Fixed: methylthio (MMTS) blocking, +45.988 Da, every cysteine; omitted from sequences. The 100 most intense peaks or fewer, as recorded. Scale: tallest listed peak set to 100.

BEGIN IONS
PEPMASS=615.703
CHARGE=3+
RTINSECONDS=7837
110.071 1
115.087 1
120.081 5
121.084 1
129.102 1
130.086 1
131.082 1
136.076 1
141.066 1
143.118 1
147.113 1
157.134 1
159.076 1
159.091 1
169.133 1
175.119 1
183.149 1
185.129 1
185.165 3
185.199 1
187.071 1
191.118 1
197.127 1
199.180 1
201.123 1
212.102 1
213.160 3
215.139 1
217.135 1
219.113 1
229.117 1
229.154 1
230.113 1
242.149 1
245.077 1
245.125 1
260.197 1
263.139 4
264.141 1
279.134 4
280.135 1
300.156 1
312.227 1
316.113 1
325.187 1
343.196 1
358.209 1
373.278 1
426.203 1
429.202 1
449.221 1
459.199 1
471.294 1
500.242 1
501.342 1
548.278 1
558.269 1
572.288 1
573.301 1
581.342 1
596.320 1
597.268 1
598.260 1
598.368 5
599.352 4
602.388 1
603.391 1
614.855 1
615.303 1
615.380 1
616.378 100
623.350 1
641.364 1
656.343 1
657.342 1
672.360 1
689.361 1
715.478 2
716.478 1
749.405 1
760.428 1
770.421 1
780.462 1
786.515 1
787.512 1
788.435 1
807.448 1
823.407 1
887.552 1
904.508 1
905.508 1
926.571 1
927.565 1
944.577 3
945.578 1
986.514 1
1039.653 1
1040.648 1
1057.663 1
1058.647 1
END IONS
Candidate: VLVGGGTGFIGTALTQLLK
Conf.: confident
Chemical formula: C85H145N21O24
Calculated mass: 1844.0771 Da
Bonds covered: 13 of 18
Neutral mass: 1844.087 Da
Order not shown by the fragments: V1-L2, G4-G8
Peak identities: 147.113 y1, 260.197 y2, 373.278 y3, 501.342 y4, 602.388 y5, 715.478 y6, 786.515 y7, 887.552 y8, 944.577 y9, 1057.663 y10, 213.160 b2, 312.227 b3, 641.364 b8, 788.435 b9, 129.102 y1-H2O, 130.086 y1-NH3, 926.571 y9-H2O, 1039.653 y10-H2O, 623.350 b8-H2O, 770.421 b9-H2O, 185.165 a2, 212.102 int(GTA-H2O), 230.113 int(GTA), 325.187 int(LTQ-H2O), 343.196 int(LTQ), 120.081 imm. F, 121.084 imm. F M+1, 603.391 y5 M+1, 716.478 y6 M+1, 787.512 y7 M+1, 945.578 y9 M+1, 1040.648 y10-H2O M+1

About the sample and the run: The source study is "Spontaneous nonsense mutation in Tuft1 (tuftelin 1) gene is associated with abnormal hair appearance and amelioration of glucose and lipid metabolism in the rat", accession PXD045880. Sample species: Rattus norvegicus. Conditions of this sample: strain: BXH6 recombinant inbred; material: liver; genotype: Tuft1 nonsense mutant. Digestion protease: trypsin. Spectra were acquired by HCD fragmentation; the instrument was Orbitrap Exploris 480.